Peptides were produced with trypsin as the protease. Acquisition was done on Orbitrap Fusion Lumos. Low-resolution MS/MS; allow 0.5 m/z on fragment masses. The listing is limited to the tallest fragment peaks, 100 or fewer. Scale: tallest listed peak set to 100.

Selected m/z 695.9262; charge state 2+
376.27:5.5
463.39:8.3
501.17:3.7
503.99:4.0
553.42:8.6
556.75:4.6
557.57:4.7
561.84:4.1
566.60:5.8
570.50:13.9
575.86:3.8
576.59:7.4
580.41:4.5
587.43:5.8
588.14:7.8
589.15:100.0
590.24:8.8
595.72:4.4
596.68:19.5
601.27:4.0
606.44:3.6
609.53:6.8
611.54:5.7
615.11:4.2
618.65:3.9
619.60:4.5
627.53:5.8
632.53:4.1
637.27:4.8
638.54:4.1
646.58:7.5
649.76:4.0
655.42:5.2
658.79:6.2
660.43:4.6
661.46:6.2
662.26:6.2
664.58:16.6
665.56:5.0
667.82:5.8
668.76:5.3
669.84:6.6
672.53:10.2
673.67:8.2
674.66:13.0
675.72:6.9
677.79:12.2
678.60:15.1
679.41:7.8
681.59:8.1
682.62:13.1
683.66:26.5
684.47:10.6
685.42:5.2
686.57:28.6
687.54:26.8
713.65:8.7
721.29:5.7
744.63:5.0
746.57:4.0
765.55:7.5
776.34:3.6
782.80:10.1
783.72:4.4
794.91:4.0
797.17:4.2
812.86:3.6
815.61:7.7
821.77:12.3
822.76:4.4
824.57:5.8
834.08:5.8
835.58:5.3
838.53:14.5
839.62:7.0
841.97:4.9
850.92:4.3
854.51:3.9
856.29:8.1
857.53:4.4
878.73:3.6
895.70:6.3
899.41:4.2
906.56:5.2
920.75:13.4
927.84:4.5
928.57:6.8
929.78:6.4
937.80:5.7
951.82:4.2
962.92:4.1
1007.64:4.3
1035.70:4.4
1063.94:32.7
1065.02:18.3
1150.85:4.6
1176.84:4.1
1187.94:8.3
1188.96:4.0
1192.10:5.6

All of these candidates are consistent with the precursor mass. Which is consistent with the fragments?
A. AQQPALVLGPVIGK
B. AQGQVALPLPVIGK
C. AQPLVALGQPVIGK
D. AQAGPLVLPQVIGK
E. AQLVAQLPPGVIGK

Option: A; peptide: AQQPALVLGPVIGK. Count the b and y ions that match: 12 for A, 8 for B, 6 for C, 6 for D and 8 for E.

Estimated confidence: firm
Interpreted peaks: {"1063.94": "y11", "683.66": "y7", "596.68": "y12++", "1065.02": "y11 isotope", "570.50": "y6", "821.77": "b8", "684.47": "y7 isotope", "782.80": "y8", "1187.94": "b12", "609.53": "b6", "783.72": "y8 isotope", "822.76": "b8 isotope", "1188.96": "b12 isotope"}